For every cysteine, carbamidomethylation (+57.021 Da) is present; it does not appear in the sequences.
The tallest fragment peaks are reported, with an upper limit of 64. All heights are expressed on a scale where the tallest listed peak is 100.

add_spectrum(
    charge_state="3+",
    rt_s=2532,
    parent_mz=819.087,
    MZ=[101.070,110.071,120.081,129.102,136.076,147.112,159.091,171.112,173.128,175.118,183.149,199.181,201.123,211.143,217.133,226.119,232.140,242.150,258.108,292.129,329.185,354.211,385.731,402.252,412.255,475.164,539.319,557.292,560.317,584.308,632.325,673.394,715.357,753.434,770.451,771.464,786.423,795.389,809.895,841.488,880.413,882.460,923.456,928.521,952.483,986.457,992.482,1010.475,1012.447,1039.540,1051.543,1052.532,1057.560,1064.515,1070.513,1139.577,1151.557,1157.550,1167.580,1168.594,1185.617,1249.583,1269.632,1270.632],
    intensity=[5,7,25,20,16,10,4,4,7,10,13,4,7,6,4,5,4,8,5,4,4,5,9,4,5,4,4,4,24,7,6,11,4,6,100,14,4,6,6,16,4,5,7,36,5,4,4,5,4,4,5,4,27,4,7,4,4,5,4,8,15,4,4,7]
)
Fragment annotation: 101.070 -> imm. Q, 120.081 -> imm. F, 136.076 -> imm. Y, 171.112 -> int(IG), 173.128 -> int(SI-CO), 175.118 -> y1, 183.149 -> int(PI-CO), 201.123 -> int(SI), 211.143 -> int(PI), 217.133 -> a2, 226.119 -> int(PQ), 232.140 -> y2, 242.150 -> int(IQ), 258.108 -> int(QE), 292.129 -> int(YQ), 354.211 -> int(PQK), 385.731 -> y8^2, 402.252 -> y4, 539.319 -> int(PIGTAV), 560.317 -> y6, 584.308 -> y12-H2O^2, 632.325 -> b5, 673.394 -> y7, 753.434 -> y8-NH3, 770.451 -> y8, 795.389 -> b6, 841.488 -> y9, 923.456 -> b7, 928.521 -> y10, 1039.540 -> y11-H2O, 1057.560 -> y11, 1070.513 -> b8, 1157.550 -> b9, 1168.594 -> y12-NH3, 1185.617 -> y12, 1270.632 -> b10
Interpretation: FPQKMYQFSIQESAPIGTAVGR [0.99]
Modifications: none; Molecular formula: C111H171N29O32S; Calculated mass: 2454.2366 Da; Intensity explained: 74%; Backbone bonds with an ion: 15 of 21; Precursor neutral mass: 2454.239 Da; Order not shown by the fragments: F1-M5, G17-T18, A19-V20

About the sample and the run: Sample details: run type: standard. Tandem mass spectra were obtained by HCD. Material: synthetic peptides.